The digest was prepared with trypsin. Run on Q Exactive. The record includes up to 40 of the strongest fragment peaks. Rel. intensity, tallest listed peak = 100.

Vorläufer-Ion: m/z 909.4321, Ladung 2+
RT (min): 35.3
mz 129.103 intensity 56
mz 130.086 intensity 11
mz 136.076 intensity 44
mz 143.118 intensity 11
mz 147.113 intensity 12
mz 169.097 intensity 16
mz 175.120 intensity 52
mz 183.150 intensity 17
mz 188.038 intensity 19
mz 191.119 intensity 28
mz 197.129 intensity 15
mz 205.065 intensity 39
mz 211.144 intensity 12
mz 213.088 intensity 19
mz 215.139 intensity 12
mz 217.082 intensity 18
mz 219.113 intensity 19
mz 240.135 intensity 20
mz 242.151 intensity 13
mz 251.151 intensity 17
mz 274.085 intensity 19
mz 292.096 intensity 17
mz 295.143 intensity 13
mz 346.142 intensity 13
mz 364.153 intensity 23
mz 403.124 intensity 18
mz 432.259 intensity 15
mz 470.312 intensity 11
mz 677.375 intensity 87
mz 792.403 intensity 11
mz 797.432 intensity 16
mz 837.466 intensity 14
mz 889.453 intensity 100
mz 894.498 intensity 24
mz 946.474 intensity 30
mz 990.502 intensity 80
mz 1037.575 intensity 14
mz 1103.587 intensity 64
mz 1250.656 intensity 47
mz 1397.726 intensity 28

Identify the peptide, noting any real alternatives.
  GM[Oxidation]SEFFITPDLQFNR (high)

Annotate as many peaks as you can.
889.45: y7+, 677.38: y5+, 990.50: y8+, 1103.59: y9+, 175.12: y1+, 1250.66: y10+, 205.07: b2+, 1397.73: y11+, 364.15: int SEF, 213.09: int PD, 274.09: b3-H2O+, 217.08: int SE, 292.10: b3+, 197.13: int IT-H2O, 295.14: int FF, 242.15: int LQ, 346.14: int SEF-H2O, 215.14: int IT, 792.40: y6+

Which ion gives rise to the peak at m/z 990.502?
The annotation at m/z 990.502 is y8+, which stands for the last 8 residues (TPDLQFNR), charge 1+.